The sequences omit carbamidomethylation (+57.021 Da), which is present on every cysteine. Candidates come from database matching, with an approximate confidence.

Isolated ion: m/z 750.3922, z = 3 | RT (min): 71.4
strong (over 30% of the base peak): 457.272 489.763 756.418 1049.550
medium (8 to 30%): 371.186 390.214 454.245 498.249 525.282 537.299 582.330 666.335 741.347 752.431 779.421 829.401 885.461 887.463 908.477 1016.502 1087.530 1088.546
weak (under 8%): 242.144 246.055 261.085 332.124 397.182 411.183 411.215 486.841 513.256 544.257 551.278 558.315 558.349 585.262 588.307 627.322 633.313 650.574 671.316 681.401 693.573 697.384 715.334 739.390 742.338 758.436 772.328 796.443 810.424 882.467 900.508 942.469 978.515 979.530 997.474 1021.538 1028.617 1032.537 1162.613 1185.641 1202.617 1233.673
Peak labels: y8 = 756.418, y5 = 457.272, b11 = 1049.550, y10 = 1016.502, y9 = 885.461, b7 = 666.335, y11 = 1087.530, internal PLSAE = 498.249, b6 = 537.299, b8 = 779.421, internal ELQ = 371.186, internal ME = 261.085, b10 = 978.515, y8-NH3 = 739.390, y6 = 558.315, internal AME = 332.124, y13-H2O++ = 627.322, b13 = 1233.673, b11-NH3 = 1032.537
Interpretation: PAPLSAELQAALAMEPTTPGGVK 99%
PTMs: none
Chemical formula: C99H165N25O32S
Theoretical neutral mass: 2248.1773 Da
Bond coverage: 11 of 22
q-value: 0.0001

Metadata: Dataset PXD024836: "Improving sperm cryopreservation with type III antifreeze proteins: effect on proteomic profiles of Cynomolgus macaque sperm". Experimental condition: organism: Macaca fascicularis; material: sperm. Peptides were produced with trypsin as the protease. Instrument | timsTOF Pro.